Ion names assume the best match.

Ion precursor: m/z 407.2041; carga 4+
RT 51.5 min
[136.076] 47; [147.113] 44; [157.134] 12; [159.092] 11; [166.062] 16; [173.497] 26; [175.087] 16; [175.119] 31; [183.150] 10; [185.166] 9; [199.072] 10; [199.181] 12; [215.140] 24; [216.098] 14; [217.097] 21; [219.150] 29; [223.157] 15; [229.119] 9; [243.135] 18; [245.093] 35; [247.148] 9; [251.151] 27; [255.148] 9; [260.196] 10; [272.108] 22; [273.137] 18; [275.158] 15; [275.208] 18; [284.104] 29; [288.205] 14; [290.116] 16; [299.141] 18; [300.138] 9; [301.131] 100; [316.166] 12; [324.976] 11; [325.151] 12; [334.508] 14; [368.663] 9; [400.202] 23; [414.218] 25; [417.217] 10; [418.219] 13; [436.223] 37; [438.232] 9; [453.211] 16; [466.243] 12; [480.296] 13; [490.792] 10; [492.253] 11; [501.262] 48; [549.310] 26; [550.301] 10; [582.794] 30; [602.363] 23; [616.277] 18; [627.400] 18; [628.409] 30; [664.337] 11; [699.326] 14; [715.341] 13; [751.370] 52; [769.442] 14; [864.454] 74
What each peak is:
| m/z | ion |
|---|---|
| 147.113 | y1 +K |
| 275.208 | y2 +K |
| 436.223 | y3 +C(cm) |
| 549.310 | y4 +L |
| 275.158 | y4^2+ |
| 664.337 | y5 +D |
| 751.370 | y6 +S |
| 864.454 | y7 +L |
| 501.262 | y8^2+ +H |
| 334.508 | y8^3+ |
| 582.794 | y9^2+ +Y |
| 216.098 | b2 +TN |
| 438.232 | b7^2+ |
| 492.253 | y8-18^2+ |
| 199.072 | b2-17 |
| 400.202 | internal-VYH |
| 414.218 | internal-YHL |
| 453.211 | internal-HLSD |
| 136.076 | imm(Y) |
Putative peptide: TNFVYHLSDLC(cm)KK (0.99)
Mods: carboxymethylation on C11
Intensity explained: 39%
Organism: Sus scrofa

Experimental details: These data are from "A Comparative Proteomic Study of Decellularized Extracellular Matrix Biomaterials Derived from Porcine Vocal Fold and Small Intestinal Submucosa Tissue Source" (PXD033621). The sample was taken from Sus scrofa. The sample: material: vocal fold; treatment: decellularized. Digestion of the proteins employed trypsin. Measured on Orbitrap Fusion.